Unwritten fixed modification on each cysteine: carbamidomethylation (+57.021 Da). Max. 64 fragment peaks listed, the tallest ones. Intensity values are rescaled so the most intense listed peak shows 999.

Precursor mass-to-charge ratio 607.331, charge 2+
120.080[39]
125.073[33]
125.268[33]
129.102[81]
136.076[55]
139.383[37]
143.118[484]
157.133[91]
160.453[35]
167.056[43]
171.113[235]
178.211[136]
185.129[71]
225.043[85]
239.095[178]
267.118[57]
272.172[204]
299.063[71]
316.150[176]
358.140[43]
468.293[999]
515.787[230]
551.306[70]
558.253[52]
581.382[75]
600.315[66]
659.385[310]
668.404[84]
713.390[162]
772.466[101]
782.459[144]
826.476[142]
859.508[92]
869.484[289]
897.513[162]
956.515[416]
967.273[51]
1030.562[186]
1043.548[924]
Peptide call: AVSSSNSIPVPR (99%)
Mods: none; Formula: C51H88N16O18; Matched intensity: 57%; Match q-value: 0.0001
Fragment matches: a2 143.12, b2 171.11, y2 272.17, y4 468.29, y5 581.38, y6 668.40, y7 782.46, y8 869.48, y9 956.52, y10 1043.55

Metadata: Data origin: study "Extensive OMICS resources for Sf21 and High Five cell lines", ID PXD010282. The study's record names Spodoptera frugiperda and Trichoplusia ni. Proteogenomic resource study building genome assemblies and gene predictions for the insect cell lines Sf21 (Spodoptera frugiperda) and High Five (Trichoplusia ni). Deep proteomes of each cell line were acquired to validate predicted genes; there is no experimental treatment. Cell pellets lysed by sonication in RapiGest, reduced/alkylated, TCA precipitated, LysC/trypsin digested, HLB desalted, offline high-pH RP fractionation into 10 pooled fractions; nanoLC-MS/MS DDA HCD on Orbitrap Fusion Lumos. Conditions of this sample: strain: High Five; material: cells; extract: tryptic peptides, high pH reversed-phase prefractionated; method: MaxQuant Andromeda peak list, HCD FTMS. The peptides come from proteins digested with trypsin. Fragment peaks have been charge-reduced to 1+ wherever their charge could be determined.